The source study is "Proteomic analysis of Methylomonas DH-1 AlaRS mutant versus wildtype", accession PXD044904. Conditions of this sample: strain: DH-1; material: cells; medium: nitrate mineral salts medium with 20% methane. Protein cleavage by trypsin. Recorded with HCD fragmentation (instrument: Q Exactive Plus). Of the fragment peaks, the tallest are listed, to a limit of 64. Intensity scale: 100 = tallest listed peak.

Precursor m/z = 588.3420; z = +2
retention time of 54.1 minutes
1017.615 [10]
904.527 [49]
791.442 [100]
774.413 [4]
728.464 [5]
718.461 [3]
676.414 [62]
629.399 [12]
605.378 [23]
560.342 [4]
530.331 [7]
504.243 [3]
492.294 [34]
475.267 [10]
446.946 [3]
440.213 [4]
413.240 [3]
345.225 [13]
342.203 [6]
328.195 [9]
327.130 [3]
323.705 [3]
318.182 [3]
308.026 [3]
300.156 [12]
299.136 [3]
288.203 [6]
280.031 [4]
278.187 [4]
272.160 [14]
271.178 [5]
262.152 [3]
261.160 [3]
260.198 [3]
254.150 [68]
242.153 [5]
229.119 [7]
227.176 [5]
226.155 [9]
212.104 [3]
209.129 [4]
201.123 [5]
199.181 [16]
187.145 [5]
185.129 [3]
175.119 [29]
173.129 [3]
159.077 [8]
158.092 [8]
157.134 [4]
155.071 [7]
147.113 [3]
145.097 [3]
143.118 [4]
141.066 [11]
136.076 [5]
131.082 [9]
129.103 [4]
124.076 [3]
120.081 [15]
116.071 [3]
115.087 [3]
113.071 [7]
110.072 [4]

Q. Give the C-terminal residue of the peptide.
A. Arginine, i.e. R.

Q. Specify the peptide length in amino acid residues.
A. 11 amino acid residues.

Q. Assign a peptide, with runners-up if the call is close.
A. GTLLDAIFGLR 99%

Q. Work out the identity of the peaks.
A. 120.081 -> imm F; 131.082 -> a_2+; 141.066 -> b_2-H2O+; 157.134 -> internal-AI-CO; 158.092 -> y_1-NH3+; 159.077 -> b_2+; 175.119 -> y_1+; 185.129 -> internal-AI; 199.181 -> internal-LL-CO; 201.123 -> internal-LD-CO; 227.176 -> internal-LL; 229.119 -> internal-LD; 254.150 -> b_3-H2O+; 261.160 -> internal-IF; 271.178 -> y_2-NH3+; 272.160 -> b_3+; 288.203 -> y_2+; 300.156 -> internal-LDA; 318.182 -> internal-IFG; 328.195 -> y_3-NH3+; 342.203 -> internal-LLD; 345.225 -> y_3+; 413.240 -> internal-LLDA; 475.267 -> y_4-NH3+; 492.294 -> y_4+; 605.378 -> y_5+; 676.414 -> y_6+; 774.413 -> y_7-NH3+; 791.442 -> y_7+; 904.527 -> y_8+; 1017.615 -> y_9+

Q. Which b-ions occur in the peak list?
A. b2 and b3.

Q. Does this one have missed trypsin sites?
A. Missed sites: 0.

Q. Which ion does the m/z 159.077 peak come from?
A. For m/z 159.077, the assignment is b_2+: the first 2 residues (GT), charge 1+.

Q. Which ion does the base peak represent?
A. Peak m/z 791.442 -> y_7+: the last 7 residues (DAIFGLR), charge 1+.